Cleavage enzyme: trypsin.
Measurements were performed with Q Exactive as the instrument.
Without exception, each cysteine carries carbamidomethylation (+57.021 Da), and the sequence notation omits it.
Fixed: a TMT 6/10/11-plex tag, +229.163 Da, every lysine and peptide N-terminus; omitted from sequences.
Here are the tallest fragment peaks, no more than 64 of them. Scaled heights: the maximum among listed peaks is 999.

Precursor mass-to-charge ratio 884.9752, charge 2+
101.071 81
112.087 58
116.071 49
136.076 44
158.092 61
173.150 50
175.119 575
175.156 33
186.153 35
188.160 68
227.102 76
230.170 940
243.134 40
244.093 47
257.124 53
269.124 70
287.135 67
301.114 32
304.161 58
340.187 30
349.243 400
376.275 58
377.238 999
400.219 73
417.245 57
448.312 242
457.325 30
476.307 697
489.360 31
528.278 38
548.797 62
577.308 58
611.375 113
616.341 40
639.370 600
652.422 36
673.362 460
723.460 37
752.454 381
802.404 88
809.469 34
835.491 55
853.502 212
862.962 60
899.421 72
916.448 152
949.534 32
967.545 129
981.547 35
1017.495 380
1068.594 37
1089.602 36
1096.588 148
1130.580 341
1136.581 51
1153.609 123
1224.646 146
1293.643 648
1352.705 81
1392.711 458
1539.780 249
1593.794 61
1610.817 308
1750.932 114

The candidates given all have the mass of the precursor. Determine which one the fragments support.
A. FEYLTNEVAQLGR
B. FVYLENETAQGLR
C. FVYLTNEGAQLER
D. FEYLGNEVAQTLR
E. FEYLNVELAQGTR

(C)
Count of matched b and y ions: 3 for A, 9 for B, 21 for C, 3 for D and 3 for E.

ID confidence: near certain
Peak assignments: y1 (175.12), y2 (304.16), y3 (417.25), y5 (616.34), y6 (673.36), y7 (802.40), y8 (916.45), y9 (1017.50), y10 (1130.58), y11 (1293.64), y12 (1392.71), b1 (377.24), b2 (476.31), b3 (639.37), b4 (752.45), b5 (853.50), b6 (967.55), b7 (1096.59), b8 (1153.61), b9 (1224.65), b10 (1352.71), y1-NH3 (158.09), y2-NH3 (287.14), y3-NH3 (400.22), y4-NH3 (528.28), y8-NH3 (899.42), b5-H2O (835.49), b6-H2O (949.53), b8-NH3 (1136.58), a1 (349.24), a2 (448.31), a3 (611.38), a7 (1068.59), LE internal (243.13), NE internal (244.09), GAQ internal (257.12), NEG internal (301.11), immonium Q (101.07), immonium R-NH3 (112.09), immonium Y (136.08), tag ion (230.17)